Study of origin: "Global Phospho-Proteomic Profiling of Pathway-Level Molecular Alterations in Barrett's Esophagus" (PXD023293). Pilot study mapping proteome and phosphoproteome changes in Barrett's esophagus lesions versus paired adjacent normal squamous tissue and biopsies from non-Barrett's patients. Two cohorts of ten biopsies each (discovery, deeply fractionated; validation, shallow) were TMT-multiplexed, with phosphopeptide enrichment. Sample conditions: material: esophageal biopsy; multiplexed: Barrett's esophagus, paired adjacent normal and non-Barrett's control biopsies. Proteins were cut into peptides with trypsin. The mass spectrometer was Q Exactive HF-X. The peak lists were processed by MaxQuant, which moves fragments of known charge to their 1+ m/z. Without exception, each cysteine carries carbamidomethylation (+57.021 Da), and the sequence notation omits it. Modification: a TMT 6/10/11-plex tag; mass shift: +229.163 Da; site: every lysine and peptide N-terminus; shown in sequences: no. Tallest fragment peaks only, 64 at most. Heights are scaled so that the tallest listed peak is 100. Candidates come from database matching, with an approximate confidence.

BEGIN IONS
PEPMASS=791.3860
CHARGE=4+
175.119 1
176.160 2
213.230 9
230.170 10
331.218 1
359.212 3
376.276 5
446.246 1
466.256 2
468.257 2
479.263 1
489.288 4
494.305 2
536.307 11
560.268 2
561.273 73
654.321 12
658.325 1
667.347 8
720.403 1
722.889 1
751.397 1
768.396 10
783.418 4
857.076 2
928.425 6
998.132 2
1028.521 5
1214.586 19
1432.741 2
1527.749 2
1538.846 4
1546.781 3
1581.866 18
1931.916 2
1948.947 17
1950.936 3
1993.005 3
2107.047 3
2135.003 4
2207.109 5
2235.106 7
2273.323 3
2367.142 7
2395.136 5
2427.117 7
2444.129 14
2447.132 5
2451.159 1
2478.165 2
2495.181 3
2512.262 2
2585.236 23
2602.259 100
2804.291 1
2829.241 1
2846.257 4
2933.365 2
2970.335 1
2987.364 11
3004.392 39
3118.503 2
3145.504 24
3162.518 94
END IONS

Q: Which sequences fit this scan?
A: ESDPVRDADGKSYNNQCTMCK
Assignment confidence: 99%

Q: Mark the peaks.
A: 376.276 (y(1)), 536.307 (y(2)), 667.347 (y(3)), 768.396 (y(4)), 928.425 (y(5)), 1948.947 (y(12)), 2135.003 (y(14)), 2602.259 (y(18)), 359.212 (b(1)), 446.246 (b(2)), 561.273 (b(3)), 658.325 (b(4)), 1028.521 (b(7)), 1214.586 (b(9)), 1993.005 (b(14)), 2107.047 (b(15)), 2235.106 (b(16)), 2395.136 (b(17)), 1931.916 (y(12)-17), 2585.236 (y(18)-17), 2478.165 (b(18)-18), 331.218 (a(1)), 2207.109 (a(16)), 2367.142 (a(17)), 3162.518 (precursor), 468.257 (int DPVR), 654.321 (int PVRDAD), 230.170 (whole tag)